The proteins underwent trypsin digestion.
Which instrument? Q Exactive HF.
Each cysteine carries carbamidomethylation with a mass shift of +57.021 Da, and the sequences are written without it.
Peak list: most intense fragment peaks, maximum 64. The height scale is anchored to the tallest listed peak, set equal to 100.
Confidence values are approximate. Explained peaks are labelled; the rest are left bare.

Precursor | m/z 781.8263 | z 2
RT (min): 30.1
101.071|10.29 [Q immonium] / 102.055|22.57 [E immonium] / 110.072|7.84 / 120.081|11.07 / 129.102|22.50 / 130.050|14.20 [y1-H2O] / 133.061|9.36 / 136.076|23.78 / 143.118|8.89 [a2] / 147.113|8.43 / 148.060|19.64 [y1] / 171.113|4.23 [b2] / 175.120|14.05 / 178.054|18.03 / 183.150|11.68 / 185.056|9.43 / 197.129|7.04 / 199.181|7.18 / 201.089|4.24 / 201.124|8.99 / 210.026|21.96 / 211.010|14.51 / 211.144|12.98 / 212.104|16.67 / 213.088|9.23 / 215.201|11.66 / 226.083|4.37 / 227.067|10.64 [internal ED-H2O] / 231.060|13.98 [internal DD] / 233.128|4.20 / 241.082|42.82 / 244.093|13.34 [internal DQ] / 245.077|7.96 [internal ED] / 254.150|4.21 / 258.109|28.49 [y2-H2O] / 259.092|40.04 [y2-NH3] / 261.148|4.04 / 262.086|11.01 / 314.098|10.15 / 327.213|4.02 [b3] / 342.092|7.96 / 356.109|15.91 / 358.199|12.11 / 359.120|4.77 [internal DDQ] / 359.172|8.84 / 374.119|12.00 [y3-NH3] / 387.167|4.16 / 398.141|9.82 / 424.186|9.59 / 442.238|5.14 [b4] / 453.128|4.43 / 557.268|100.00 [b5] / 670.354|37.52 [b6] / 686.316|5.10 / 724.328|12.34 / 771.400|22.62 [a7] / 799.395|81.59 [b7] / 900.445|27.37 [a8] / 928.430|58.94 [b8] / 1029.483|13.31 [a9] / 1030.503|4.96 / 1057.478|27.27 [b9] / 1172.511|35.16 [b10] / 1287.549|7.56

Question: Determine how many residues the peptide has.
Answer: Peptide length = 13 residues.

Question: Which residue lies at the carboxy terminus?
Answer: The residue is glutamate (E).

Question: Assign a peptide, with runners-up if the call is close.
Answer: GIRDDIEEEDDQE
Certainty: very high